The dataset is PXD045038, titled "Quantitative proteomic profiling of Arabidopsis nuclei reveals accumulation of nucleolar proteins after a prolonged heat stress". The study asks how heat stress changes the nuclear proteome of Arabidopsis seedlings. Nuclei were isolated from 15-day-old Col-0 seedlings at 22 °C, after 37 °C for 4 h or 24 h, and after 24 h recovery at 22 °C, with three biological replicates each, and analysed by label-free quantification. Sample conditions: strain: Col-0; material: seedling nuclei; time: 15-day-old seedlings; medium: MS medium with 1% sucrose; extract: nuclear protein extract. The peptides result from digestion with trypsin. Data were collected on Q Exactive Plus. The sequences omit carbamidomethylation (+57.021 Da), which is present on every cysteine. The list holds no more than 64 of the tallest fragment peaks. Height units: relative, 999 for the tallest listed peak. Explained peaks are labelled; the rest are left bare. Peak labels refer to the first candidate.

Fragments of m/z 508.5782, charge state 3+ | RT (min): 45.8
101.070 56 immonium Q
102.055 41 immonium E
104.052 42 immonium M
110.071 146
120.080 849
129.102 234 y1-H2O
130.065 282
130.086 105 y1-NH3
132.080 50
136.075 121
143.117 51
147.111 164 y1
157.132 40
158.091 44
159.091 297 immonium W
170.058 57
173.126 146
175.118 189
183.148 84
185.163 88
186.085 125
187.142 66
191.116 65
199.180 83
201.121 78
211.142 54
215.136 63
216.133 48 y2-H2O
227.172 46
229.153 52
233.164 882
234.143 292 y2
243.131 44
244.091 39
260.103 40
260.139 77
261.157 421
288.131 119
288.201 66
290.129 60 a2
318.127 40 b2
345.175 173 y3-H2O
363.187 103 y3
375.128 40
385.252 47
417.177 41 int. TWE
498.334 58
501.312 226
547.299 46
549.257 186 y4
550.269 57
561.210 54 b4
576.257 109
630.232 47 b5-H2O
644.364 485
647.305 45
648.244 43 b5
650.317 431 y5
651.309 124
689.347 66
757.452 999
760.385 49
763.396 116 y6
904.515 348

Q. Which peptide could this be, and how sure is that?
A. WMQDSLITWESK, 99%

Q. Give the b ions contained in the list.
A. b2, b4 and b5.